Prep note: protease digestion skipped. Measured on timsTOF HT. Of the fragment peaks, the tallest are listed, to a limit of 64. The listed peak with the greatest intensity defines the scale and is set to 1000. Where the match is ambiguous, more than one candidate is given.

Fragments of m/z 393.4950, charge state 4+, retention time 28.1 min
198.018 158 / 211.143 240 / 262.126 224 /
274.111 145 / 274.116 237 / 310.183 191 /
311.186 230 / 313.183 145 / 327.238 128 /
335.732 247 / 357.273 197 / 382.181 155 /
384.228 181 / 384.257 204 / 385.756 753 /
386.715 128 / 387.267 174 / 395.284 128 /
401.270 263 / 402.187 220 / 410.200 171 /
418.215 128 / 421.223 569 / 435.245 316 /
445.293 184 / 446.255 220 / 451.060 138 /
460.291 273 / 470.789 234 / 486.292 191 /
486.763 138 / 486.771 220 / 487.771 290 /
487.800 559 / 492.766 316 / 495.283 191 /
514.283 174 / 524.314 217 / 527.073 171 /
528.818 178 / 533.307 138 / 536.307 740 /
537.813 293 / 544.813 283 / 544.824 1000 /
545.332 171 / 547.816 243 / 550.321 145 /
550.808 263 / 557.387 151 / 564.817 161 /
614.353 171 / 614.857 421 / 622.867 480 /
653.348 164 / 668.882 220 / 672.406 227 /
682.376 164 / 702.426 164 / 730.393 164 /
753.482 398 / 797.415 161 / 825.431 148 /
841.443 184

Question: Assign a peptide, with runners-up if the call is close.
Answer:
1. VKVGVNGFGRIGRLV (near certain, 99%)

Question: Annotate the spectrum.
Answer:
b2-NH3: 211.14
b3: 327.24
b4: 384.26
y7++: 385.76
y3: 387.27
y9++: 487.80
y10-NH3++: 536.31
y10++: 544.82
y5: 557.39
y12-NH3++: 614.35
y12++: 622.87
y13++: 672.41
y7-NH3: 753.48
b9-NH3: 841.44

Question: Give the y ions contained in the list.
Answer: y3, y5, y7, y9, y10, y12 and y13.

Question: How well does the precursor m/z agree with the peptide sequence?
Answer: The error is +2.6 ppm, given a calculated m/z of 393.4940.